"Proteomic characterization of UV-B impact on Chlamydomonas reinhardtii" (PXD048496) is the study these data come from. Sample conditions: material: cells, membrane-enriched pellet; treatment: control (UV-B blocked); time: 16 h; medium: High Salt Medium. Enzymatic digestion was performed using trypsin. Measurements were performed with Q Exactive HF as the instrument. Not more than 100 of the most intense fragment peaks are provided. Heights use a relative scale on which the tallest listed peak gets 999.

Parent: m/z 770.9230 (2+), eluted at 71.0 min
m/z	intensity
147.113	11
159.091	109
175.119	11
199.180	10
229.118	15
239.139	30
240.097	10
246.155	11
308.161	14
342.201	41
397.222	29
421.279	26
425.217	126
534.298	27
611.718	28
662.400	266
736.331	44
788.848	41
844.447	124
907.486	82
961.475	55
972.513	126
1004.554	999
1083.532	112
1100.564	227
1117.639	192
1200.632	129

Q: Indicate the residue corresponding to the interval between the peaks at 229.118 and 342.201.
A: Gap 113.083: leucine or isoleucine (L/I), residue mass 113.084.

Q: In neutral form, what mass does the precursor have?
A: It comes to 1539.831 Da, via (m/z − 1.00728) × 2.

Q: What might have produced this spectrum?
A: LDIVQQLNEIEAR (99%)

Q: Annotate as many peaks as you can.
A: {"y1": 175.119, "b2": 229.118, "y2": 246.155, "b3": 342.201, "y7": 844.447, "b8-NH3": 907.486, "y8": 972.513, "y9-NH3": 1083.532, "y9": 1100.564}

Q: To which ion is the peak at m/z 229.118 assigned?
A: Peak m/z 229.118 -> b2: the first 2 residues (LD), charge 1+.

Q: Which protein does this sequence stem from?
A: Uncharacterized protein (CHLRE_13g578100v5, A0A2K3D060), residues 684 to 696.

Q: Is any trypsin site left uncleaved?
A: There are none.